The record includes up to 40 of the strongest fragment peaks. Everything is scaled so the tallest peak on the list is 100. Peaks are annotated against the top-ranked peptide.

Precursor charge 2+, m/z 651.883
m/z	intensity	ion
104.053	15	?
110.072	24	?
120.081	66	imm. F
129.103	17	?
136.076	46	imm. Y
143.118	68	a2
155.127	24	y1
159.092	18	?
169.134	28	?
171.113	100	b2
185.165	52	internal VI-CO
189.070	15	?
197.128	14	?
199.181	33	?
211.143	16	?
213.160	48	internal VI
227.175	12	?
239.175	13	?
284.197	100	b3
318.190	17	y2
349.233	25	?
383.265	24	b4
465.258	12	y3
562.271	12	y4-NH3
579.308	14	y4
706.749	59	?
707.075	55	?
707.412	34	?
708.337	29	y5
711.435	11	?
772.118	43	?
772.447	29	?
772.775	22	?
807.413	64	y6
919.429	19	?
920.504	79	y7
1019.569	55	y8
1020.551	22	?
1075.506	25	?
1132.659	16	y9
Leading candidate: AVIVLVENFYK[Label:13C(6)15N(2)]
Estimated confidence: high, 99%
Modified residues: a heavy SILAC label on K11
Formula: C57[13C]6H99N11[15N]2O16
Intensity explained: 60%
Source protein: Protein S100-A16 (S100A16, Q96FQ6)
Position in protein: 11-21
Species: Homo sapiens
Order not fixed by the main ion series: A1-V2

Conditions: Species: Homo sapiens. Conditions of this sample: strain: SNU-1; material: cells; health: stomach cancer; fraction: fraction 7. Digestion of the proteins employed trypsin. Instrument used: Q Exactive. Fragmentation used: HCD.